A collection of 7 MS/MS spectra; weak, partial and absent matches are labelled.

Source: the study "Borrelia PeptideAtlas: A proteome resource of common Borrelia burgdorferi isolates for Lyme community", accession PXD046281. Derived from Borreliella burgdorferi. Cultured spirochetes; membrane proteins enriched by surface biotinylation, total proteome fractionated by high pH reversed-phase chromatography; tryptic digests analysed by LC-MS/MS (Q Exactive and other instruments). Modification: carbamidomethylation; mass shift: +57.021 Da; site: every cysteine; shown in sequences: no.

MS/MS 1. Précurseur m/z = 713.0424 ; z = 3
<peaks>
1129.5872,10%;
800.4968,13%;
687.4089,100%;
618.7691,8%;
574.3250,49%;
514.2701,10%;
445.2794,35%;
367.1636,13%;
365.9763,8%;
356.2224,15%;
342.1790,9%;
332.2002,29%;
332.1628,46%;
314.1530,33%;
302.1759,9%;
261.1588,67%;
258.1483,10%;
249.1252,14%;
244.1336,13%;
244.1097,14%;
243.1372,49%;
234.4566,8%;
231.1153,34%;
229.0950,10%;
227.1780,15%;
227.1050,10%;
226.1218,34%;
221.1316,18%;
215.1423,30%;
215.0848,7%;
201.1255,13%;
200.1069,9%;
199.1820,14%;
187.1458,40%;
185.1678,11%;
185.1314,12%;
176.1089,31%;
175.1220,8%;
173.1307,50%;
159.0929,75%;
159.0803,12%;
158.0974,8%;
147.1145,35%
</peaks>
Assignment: none found

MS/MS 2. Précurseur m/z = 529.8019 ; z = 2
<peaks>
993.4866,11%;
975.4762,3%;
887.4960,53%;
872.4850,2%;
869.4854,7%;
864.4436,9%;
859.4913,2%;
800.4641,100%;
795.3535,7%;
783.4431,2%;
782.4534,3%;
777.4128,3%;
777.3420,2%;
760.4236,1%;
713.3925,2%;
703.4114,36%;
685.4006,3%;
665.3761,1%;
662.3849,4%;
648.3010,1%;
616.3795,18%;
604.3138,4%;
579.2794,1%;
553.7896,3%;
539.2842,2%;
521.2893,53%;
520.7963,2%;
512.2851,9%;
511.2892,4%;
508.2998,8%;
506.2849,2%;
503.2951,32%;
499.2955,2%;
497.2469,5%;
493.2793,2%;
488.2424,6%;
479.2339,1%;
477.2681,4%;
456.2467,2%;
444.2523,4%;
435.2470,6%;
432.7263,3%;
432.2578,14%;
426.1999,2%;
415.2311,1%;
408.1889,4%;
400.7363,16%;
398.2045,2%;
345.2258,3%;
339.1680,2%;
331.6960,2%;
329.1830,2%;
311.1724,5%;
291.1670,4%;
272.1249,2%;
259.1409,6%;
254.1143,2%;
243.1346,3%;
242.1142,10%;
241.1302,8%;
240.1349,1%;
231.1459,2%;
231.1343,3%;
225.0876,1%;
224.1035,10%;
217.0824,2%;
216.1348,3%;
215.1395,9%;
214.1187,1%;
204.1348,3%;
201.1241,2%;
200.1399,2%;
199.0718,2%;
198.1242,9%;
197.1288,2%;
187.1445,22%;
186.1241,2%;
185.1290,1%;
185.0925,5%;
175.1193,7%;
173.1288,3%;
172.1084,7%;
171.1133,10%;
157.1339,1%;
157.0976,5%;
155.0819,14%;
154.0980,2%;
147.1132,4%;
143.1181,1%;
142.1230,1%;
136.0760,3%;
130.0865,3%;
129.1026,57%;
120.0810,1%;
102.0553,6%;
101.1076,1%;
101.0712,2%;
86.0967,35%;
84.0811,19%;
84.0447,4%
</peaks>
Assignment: unassigned

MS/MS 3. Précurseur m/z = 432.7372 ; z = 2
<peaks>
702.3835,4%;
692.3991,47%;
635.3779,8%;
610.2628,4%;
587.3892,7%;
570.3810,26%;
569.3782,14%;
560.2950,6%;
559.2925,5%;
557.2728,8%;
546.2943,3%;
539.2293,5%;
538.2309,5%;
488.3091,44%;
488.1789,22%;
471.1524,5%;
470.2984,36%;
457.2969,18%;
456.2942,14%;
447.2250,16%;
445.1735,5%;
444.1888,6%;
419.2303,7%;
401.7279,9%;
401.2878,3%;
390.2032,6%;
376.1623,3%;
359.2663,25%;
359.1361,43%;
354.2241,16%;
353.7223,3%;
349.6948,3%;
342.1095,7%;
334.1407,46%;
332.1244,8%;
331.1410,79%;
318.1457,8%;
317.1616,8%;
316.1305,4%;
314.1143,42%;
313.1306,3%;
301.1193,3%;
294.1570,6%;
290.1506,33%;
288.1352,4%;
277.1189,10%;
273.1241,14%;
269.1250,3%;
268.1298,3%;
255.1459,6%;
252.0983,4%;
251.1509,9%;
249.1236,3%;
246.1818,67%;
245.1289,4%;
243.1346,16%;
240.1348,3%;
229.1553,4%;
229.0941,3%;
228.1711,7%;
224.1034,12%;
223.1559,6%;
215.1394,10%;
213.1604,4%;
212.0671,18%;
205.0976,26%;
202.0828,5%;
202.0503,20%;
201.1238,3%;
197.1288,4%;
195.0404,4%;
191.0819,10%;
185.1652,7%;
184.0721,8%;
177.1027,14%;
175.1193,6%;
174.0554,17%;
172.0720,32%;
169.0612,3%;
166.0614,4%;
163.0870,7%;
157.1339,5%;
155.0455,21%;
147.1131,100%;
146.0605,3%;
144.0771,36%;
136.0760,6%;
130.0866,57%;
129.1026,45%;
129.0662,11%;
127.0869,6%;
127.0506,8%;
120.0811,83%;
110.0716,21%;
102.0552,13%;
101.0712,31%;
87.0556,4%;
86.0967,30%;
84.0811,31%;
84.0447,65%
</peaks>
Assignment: (ac)-QGFEIVK isolated at M+2 [moderate, 80%] / (ac)-Q(deam)GFEIVK isolated at M+1 [very weak, 10%]
The extra dalton could be deamidation or an isotope peak.
Annotated peaks under the best match:
84.0447,E-H2O immonium
84.0811,K-NH3 immonium
86.0967,L/I immonium
101.0712,Q immonium
102.0552,E immonium
120.0811,F immonium
129.1026,y1-H2O
130.0866,y1-NH3
147.1131,y1
228.1711,y2-H2O
229.1553,y2-NH3
246.1818,y2
316.1305,internal-GFE-H2O
334.1407,internal-GFE
359.2663,y3
390.2032,internal-FEI
447.2250,internal-GFEI
470.2984,y4-H2O
488.3091,y4
635.3779,y5
692.3991,y6

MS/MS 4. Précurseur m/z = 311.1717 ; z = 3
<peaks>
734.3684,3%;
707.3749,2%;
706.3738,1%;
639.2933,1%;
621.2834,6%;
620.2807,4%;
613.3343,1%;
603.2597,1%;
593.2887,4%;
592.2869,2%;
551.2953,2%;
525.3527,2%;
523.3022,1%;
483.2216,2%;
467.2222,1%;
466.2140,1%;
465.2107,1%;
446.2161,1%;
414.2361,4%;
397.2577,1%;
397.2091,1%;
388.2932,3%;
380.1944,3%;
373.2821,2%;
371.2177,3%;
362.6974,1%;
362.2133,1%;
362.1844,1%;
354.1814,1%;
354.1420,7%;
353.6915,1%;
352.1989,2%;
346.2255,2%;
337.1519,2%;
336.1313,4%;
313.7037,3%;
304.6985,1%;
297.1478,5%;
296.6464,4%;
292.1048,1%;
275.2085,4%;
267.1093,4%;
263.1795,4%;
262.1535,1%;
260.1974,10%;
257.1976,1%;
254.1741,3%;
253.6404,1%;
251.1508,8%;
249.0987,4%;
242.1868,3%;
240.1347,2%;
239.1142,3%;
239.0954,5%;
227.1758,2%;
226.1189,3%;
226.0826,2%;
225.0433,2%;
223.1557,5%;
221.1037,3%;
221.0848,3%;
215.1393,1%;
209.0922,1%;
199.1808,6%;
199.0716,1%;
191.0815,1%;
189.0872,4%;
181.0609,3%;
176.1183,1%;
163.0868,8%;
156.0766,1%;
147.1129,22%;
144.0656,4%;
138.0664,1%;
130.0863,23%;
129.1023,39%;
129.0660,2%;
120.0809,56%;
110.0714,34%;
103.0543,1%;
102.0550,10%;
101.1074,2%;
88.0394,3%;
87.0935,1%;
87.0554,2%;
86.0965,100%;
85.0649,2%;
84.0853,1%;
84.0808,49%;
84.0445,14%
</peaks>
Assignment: (ac)-FDTHIKK isolated at M+1 [strong, 90%]
Formula: C43H67N11O12; Residues the ladder does not order: none
Annotated peaks:
84.0808,K-NH3 immonium
86.0965,L/I immonium
88.0394,D immonium
101.1074,K immonium
110.0714,H immonium
120.0809,F immonium
129.1023,y1-H2O
130.0863,y1-NH3
147.1129,y1
221.1037,internal-TH-H2O
223.1557,internal-HI-CO
239.1142,internal-TH
242.1868,internal-IK
251.1508,internal-HI
257.1976,y2-H2O
263.1795,y4(2+)
275.2085,y2
304.6985,y5-H2O(2+)
313.7037,y5(2+)
336.1313,internal-DTH-H2O
352.1989,internal-THI
354.1420,internal-DTH
362.2133,y6-H2O(2+)
371.2177,y6(2+)
388.2932,y3
467.2222,internal-DTHI
525.3527,y4

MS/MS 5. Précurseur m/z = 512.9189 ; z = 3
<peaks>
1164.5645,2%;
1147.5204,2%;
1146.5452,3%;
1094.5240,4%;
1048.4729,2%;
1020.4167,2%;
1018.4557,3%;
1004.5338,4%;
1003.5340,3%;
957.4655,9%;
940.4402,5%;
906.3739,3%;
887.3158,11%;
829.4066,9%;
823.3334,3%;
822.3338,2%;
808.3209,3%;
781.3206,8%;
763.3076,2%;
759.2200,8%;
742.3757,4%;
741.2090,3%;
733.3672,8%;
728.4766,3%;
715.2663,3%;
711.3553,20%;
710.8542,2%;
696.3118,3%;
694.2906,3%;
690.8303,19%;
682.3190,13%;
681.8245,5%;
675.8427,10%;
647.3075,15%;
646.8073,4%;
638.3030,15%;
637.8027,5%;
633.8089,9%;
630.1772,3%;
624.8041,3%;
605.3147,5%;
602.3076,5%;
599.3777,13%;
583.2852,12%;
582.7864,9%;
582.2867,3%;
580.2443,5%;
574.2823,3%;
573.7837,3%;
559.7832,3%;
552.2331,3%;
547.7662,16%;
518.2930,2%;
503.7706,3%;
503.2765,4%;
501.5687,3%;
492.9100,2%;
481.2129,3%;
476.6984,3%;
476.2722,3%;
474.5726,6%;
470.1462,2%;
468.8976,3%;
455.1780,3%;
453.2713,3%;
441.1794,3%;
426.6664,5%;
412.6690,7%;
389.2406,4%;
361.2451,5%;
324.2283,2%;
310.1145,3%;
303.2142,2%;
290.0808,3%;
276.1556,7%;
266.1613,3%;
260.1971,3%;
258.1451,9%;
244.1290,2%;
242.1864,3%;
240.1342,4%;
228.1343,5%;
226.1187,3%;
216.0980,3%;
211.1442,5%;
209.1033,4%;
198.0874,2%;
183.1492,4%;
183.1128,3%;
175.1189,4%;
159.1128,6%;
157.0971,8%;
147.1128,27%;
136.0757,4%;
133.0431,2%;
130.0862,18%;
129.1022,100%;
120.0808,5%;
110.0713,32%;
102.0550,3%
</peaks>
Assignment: (ac)-LNTAHQSHEDTIK isolated at M+1 [strong, 90%]
Formula: C64H102N20O24; Residues the ladder does not order: none
Annotated peaks:
102.0550,E immonium
110.0713,H immonium
129.1022,y1-H2O
130.0862,y1-NH3
147.1128,y1
242.1864,y2-H2O
260.1971,y2
361.2451,y3
476.2722,y4
547.7662,y9(2+)
574.2823,y10-H2O(2+)
583.2852,y10(2+)
605.3147,y5
624.8041,y11-H2O(2+)
633.8089,y11(2+)
681.8245,y12-H2O(2+)
682.3190,y12-NH3(2+)
690.8303,y12(2+)
742.3757,y6
829.4066,y7
940.4402,y8-NH3
957.4655,y8
1094.5240,y9

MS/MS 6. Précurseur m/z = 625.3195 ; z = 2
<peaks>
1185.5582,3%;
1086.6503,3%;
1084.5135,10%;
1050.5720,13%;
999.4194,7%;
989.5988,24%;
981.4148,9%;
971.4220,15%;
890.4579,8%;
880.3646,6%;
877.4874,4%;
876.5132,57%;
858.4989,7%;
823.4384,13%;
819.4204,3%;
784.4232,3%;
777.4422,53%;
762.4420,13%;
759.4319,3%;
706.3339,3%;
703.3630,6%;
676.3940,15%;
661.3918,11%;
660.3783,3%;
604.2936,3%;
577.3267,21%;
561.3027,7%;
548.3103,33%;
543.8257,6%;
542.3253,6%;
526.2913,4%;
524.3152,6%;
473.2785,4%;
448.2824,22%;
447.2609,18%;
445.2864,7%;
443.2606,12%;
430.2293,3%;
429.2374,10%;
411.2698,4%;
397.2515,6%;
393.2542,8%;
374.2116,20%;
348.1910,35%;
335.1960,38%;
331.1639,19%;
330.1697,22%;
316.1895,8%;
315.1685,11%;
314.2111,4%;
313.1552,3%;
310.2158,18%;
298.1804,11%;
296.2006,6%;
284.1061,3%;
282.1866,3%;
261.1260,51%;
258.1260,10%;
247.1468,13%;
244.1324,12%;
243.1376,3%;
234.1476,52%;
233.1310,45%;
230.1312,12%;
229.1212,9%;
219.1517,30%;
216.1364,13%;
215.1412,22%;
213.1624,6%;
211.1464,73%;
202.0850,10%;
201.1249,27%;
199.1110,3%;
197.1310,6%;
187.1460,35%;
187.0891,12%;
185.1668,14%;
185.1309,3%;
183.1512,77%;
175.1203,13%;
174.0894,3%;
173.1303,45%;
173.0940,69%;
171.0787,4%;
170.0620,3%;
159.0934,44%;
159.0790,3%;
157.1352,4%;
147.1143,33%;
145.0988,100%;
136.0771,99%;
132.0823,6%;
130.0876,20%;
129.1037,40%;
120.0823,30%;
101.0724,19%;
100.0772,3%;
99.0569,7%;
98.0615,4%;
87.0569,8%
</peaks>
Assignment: no peptide assigned

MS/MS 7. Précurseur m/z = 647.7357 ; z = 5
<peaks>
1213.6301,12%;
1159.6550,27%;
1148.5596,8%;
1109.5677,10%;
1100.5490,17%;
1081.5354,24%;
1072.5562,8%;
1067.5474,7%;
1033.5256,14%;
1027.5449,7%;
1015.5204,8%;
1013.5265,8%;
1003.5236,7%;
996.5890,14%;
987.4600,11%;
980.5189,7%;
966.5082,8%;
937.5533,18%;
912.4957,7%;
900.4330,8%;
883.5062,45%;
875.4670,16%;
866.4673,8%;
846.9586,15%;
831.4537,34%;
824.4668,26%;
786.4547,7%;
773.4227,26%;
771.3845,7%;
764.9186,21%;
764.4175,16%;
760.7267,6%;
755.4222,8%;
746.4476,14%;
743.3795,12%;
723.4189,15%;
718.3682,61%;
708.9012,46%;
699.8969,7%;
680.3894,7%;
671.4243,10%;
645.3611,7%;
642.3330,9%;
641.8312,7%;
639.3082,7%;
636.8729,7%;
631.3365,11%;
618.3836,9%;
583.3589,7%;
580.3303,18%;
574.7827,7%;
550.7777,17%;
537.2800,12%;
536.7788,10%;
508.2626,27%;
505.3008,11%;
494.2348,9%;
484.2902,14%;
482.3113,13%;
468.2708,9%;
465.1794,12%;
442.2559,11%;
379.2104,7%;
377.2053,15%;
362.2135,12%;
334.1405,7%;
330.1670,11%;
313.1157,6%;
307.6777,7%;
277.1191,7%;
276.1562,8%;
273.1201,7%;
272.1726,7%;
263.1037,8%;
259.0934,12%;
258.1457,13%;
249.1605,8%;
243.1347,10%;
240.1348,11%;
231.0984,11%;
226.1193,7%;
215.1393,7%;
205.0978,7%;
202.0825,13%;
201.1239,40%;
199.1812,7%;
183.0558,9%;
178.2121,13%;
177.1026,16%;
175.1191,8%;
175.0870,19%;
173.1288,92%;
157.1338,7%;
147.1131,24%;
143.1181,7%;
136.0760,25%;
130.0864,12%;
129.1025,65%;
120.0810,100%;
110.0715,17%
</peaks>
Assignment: SLEEPM(ox)RQIISNAGFEGSIYIHQIKTEK [very strong, 99%]
Formula: C142H228N38O46S; Residues the ladder does not order: S1-L2, E4-Q8, S11-A13
Annotated peaks:
110.0715,H immonium
120.0810,F immonium
129.1025,y1-H2O
130.0864,y1-NH3
136.0760,Y immonium
147.1131,y1
173.1288,a2
177.1026,internal-GF-CO
201.1239,b2
202.0825,internal-SN
205.0978,internal-GF
215.1393,internal-LE-CO
231.0984,internal-TE
243.1347,internal-LE
258.1457,y2-H2O
259.0934,internal-EE
273.1201,internal-SNA
276.1562,y2
277.1191,internal-FE
330.1670,b3
334.1405,internal-GFE
377.2053,y3
379.2104,internal-IHQ
442.2559,y7(2+)
494.2348,b8(2+)
505.3008,y4
550.7777,b9(2+)
580.3303,y9(2+)
618.3836,y5
636.8729,y10(2+)
639.3082,b6-CH4SO
641.8312,b11-H2O(2+)
642.3330,b11-H2O(2+)+i
680.3894,y11(2+)
699.8969,y12-H2O(2+)
708.9012,y12(2+)
743.3795,b13(2+)
746.4476,y6
755.4222,internal-PM(ox)RQII
764.4175,y13-H2O(2+)
764.9186,y13-H2O(2+)+i
773.4227,y13(2+)
846.9586,y14(2+)
875.4670,y15(2+)
883.5062,y7
987.4600,b8
996.5890,y8
1072.5562,a9
1100.5490,b9
1159.6550,y9
1213.6301,b10